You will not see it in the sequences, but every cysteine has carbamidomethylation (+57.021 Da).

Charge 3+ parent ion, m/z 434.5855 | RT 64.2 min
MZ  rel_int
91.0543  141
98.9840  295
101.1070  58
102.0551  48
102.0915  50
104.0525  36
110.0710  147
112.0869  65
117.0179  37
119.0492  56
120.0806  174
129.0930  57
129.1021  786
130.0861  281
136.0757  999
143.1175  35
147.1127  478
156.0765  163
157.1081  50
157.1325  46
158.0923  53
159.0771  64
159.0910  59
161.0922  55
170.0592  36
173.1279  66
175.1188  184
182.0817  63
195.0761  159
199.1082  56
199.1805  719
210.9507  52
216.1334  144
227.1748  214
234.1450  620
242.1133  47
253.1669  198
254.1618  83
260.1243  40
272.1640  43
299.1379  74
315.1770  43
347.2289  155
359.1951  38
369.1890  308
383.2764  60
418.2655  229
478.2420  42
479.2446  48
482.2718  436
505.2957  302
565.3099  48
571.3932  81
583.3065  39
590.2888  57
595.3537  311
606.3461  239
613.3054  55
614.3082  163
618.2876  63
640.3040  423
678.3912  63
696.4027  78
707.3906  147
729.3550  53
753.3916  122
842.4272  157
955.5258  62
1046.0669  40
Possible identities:
1) LLRPN[Deamidated]TTSALSK	confident, 98%
Modifications: deamidation on N5
Explained intensity: 54%
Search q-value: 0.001
Ion assignments: 147.1127: y1 | 234.1450: y2 | 347.2289: y3 | 418.2655: y4 | 505.2957: y5 | 606.3461: y6 | 707.3906: y7 | 359.1951: y10+++ | 227.1748: b2 | 383.2764: b3 | 595.3537: b5 | 696.4027: b6 | 955.5258: b9 | 129.1021: y1-H2O | 130.0861: y1-NH3 | 216.1334: y2-H2O | 678.3912: b6-H2O | 199.1805: a2 | 242.1133: internal TSA-H2O | 260.1243: internal TSA | 369.1890: internal RPN[Deamidated] | 482.2718: internal LRPN[Deamidated] | 101.1070: K immonium | 112.0869: R-NH3 immonium

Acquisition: Experimental condition: organism: Helicobacter pylori. The proteins were cleaved with trypsin.